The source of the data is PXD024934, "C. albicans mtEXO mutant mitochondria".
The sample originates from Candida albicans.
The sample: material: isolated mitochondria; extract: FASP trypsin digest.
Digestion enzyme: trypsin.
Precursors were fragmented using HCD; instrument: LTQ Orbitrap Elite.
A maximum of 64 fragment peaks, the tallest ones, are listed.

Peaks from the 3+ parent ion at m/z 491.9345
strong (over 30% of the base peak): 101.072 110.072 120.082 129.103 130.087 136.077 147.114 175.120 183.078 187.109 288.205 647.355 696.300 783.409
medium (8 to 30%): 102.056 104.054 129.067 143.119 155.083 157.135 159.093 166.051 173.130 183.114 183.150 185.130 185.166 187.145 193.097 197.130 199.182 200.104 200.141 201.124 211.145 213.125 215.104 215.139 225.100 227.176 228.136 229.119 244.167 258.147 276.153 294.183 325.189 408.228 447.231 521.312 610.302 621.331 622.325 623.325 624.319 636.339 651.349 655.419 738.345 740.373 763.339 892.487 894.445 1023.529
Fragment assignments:
ion	m/z
y1	147.11
y2	276.15
y5	621.33
y8	892.49
y9	1023.53
y11^2	624.32
b2	227.18
b7	740.37
y1-H2O	129.10
y1-NH3	130.09
y2-H2O	258.15
a2	199.18
imm. E	102.06
imm. M	104.05
imm. H	110.07
Top hit: ILSHMSAIMTLEK
Confidence: high
Lower-ranked matches: nothing close
Monoisotopic mass: 1472.7731 Da | Precursor mass error: +5.8 ppm | Matched intensity: 27% | Cleavages seen: 7 of 12 | From protein: oxaloacetate tautomerase (CAALFM_C114320CA, A0A1D8PFV6) | Organism: Candida albicans | Precursor neutral mass: 1472.782 Da | Order taken from the database: S3-H4, S6-A7, M9-L11